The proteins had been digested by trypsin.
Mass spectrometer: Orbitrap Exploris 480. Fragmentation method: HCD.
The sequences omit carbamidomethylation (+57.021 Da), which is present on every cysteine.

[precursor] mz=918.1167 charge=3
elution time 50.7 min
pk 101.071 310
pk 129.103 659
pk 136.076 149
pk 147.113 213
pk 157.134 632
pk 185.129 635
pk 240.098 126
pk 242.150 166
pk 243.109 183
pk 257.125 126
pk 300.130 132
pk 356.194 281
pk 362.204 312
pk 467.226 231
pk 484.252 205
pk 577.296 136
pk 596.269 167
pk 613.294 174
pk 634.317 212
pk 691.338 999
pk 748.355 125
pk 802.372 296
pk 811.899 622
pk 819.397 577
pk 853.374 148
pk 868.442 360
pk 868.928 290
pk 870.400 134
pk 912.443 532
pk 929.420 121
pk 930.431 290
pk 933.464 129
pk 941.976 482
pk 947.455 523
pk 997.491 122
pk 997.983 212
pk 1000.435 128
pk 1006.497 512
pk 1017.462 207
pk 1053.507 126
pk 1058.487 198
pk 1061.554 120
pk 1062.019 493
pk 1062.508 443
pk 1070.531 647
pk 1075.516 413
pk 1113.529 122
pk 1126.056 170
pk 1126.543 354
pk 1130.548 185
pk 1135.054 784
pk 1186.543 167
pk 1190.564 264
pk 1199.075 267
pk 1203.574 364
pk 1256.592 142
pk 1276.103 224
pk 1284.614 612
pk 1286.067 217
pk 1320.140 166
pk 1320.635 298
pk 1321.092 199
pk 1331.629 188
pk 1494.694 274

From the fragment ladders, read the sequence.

Converting the precursor at m/z 918.1167 (3+) to neutral mass gives 2751.328 Da.

y ions: C-terminus first, starting mass water plus a proton (19.018):
y1 147.113: +128.095 = K
y3 362.204: +215.091 = a gap (could be N + T, or Q + S, in either order)
y5 577.296: +215.092 = a gap (could be N + T, or Q + S, in either order)
y6 634.317: +57.021 = G
y7 691.338: +57.021 = G
y8 819.397: +128.059 = Q
y9 947.455: +128.058 = Q
y10 1075.516: +128.061 = Q
y11 1203.574: +128.058 = Q
y12 1331.629: +128.055 = Q
y13 1494.694: +163.065 = Y
Gap between the last y ion and the whole peptide (MH+): 1257.64 = a gap of unknown composition

Beginning at a proton (1.007), read the b ions from the N-terminus:
b2 185.129: +184.122 = a gap (could be A + L/I, in either order)
b3 242.150: +57.021 = G
b4 356.194: +114.044 = N
b5 484.252: +128.058 = Q
b6 613.294: +129.042 = E
b8 870.400: +257.106 = a gap (could be A + W, or E + Q, in either order)
b9 1017.462: +147.062 = F
b10 1130.548: +113.086 = L/I

From b 1130.548, y 1494.694 and the neutral mass: 128.10 = K

These singly charged ions give only part of the sequence: <gap 184.122>GNQE<gap 257.106>FLKYQQQQQGG<gap 215.092><gap 215.091>K. Each L may be isoleucine.

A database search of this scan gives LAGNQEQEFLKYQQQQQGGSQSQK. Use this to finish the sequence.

Gap 184.122 -> LA (184.121)
Gap 257.106 -> QE (257.101)
Gap 215.092 -> SQ (215.091)
Gap 215.091 -> SQ (215.091)
Total: 2751.321 Da calculated, 2751.328 Da from the precursor.

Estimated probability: 0.99
Peak identities: 147.113 y1, 362.204 y3, 577.296 y5, 634.317 y6, 691.338 y7, 819.397 y8, 947.455 y9, 1075.516 y10, 1203.574 y11, 1331.629 y12, 1494.694 y13, 811.899 y14++, 868.442 y15++, 941.976 y16++, 1006.497 y17++, 1070.531 y18++, 1135.054 y19++, 1199.075 y20++, 1284.614 y22++, 1320.140 y23++, 185.129 b2, 242.150 b3, 356.194 b4, 484.252 b5, 613.294 b6, 870.400 b8, 1017.462 b9, 1130.548 b10, 129.103 y1-H2O, 802.372 y8-NH3, 930.431 y9-NH3, 1058.487 y10-NH3, 1186.543 y11-NH3, 933.464 y16-NH3++, 997.491 y17-H2O++, 997.983 y17-NH3++, 1062.019 y18-NH3++, 1126.543 y19-NH3++, 1190.564 y20-NH3++, 1276.103 y22-NH3++, 467.226 b5-NH3, 596.269 b6-NH3, 853.374 b8-NH3, 1000.435 b9-NH3, 1113.529 b10-NH3, 157.134 a2, 912.443 precursor-NH3+++, 243.109 int NQ, 257.125 int QQ, 300.130 int GNQ, 101.071 Imm-Q, 136.076 Imm-Y, 1320.635 y23++ isotope